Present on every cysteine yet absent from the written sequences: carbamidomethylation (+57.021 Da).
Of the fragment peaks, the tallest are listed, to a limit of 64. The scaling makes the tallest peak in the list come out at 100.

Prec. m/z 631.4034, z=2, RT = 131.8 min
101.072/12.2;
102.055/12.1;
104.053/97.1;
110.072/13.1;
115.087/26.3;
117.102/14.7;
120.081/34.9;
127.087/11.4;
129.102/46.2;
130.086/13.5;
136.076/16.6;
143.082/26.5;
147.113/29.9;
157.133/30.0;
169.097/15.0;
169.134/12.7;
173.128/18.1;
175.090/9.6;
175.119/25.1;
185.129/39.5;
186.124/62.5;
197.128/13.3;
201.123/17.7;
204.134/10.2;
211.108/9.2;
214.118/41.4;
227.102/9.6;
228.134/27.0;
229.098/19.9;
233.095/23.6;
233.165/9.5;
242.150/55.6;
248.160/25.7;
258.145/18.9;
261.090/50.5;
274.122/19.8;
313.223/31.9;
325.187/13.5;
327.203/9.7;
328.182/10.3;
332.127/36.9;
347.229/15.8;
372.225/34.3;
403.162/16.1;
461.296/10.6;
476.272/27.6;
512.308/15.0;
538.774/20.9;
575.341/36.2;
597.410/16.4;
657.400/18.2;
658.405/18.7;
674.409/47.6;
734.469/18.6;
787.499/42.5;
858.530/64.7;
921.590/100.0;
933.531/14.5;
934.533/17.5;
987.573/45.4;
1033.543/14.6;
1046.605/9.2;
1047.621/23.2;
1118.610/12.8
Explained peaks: 175.119 y(1) +R, 597.410 y(5), 921.590 y(8) +PVQ, 461.296 y(8)^2, 185.129 b(2) +IA, 242.150 b(3) +G, 157.133 a(2), 101.072 imm(Q)
Possible sequences:
1) IAGVPVQPVLIR | more likely than not

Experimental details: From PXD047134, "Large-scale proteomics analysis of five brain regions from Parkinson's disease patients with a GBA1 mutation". Sample: Homo sapiens. Digestion was done with trypsin. Instrument and fragmentation method: Q Exactive HF, HCD.